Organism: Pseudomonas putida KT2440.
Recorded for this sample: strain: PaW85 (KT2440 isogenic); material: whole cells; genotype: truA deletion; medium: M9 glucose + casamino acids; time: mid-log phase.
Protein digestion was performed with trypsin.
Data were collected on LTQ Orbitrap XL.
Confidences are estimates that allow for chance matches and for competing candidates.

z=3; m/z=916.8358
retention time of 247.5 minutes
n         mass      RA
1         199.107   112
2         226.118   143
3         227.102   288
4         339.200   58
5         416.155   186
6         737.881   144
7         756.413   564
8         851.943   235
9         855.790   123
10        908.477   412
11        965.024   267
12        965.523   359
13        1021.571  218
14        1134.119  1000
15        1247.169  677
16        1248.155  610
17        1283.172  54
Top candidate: ALAPEPQLLLLDEPFSNLDVELRR
Posterior probability: 90%
Modified residues: none; Elemental formula: C124H202N32O38; Calculated mass: 2747.4858 Da; Bond coverage: 7 of 23; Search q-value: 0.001; Source protein: ABC transporter, ATP-binding protein (PP_1078, Q88NX5); Residues: 150-173; Observed mass: 2747.486 Da
Fragment ions: int PE-CO = 199.107, int PQ = 226.118, int PE = 227.102, int PQL = 339.200, y12(2+) = 737.881, y14(2+) = 851.943, y15(2+) = 908.477, y16(2+) = 965.024, y16(2+) isotope = 965.523, y17(2+) = 1021.571, y19(2+) = 1134.119, y21(2+) = 1247.169